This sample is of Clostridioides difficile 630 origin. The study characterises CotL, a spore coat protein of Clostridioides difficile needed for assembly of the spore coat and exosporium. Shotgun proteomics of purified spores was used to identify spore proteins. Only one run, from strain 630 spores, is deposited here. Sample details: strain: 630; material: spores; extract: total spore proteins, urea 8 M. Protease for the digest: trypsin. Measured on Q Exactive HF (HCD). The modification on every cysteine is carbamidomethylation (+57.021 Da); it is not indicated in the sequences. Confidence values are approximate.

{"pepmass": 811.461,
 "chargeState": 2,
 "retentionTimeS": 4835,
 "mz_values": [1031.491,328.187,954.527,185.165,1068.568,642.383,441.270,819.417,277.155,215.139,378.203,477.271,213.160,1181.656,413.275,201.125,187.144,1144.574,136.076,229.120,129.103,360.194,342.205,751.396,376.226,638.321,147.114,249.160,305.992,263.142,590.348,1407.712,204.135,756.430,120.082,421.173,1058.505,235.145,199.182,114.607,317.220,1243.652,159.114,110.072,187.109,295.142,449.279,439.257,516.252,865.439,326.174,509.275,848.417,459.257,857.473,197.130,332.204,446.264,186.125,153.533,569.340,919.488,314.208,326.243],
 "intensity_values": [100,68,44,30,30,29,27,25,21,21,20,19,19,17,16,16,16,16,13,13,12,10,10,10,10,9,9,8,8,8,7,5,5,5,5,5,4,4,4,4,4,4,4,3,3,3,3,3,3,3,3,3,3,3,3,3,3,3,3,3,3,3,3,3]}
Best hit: VIDIINPTNPVEIGK
Confidence in the match: 99%
Modified residues: none
Formula: C73H124N18O23
Calculated monoisotopic mass: 1620.9087 Da
Bonds covered: 12 of 14
From protein: LVIVD repeat protein (CD630_36380, Q181P1)
Location: 183-197
Protein's organism: Clostridioides difficile
Order taken from the database: V1-I2, P10-V11
Interpreted peaks:
129.10 y1-H2O
147.11 y1
185.17 a2
186.13 y2-H2O
187.11 y2-NH3
204.14 y2
213.16 b2
317.22 y3
326.17 internal PVE
328.19 b3
342.21 internal IDI
413.28 a4
439.26 internal PVEI
441.27 b4
446.26 y4
509.28 internal PTNPV
642.38 y6
756.43 y7
857.47 y8
954.53 y9
1068.57 y10
1181.66 y11